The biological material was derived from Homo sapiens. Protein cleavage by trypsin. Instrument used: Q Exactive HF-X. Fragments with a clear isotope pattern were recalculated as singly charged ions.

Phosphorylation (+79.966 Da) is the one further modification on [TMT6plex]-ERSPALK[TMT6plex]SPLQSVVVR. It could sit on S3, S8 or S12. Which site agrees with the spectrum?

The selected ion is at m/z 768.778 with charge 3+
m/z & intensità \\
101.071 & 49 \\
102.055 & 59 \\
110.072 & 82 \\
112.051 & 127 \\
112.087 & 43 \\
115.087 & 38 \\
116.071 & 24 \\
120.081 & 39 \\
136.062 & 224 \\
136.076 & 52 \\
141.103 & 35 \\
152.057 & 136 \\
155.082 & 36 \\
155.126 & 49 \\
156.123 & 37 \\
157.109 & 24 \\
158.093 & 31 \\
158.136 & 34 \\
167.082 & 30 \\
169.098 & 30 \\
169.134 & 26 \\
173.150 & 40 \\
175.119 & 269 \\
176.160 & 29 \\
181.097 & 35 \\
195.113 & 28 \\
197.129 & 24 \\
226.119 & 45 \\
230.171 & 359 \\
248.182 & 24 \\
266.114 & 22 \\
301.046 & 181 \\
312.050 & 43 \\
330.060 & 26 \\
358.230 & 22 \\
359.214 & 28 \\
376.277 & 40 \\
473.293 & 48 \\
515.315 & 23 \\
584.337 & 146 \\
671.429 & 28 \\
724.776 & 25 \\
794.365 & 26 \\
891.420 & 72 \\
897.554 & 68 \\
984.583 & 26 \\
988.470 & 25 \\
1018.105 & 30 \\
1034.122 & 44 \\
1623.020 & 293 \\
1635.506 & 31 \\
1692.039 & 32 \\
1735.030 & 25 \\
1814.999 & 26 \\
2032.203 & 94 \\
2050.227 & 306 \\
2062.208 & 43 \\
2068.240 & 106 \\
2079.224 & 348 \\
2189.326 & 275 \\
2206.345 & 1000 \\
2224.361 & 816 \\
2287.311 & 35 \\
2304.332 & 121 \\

Compatible with y10++ at 671.429, y9+ at 984.583 and y13+ at 1623.020: S3. Not compatible: S8. y10++ at 671.429, y8+ at 897.554 and y13+ at 1623.020 can be matched with the modification on S3, but not with it on S12. Site assignment: S3 ([TMT6plex]-ERS[Phospho]PALK[TMT6plex]SPLQSVVVR).

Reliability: high
Peaks accounted for: 175.12 y1+ | 897.55 y8+ | 984.58 y9+ | 671.43 y10++ | 1623.02 y13+ | 359.21 b1+ | 515.32 b2+ | 157.11 y1-H2O+ | 158.09 y1-NH3+ | 1692.04 y14-H3PO4+ | 584.34 b3-H3PO4+ | 1735.03 b12-H3PO4+ | 1815.00 b12-H2O+ | 2304.33 p+ | 101.07 immonium Q | 102.06 immonium E | 112.09 immonium R-NH3 | 230.17 cleaved tag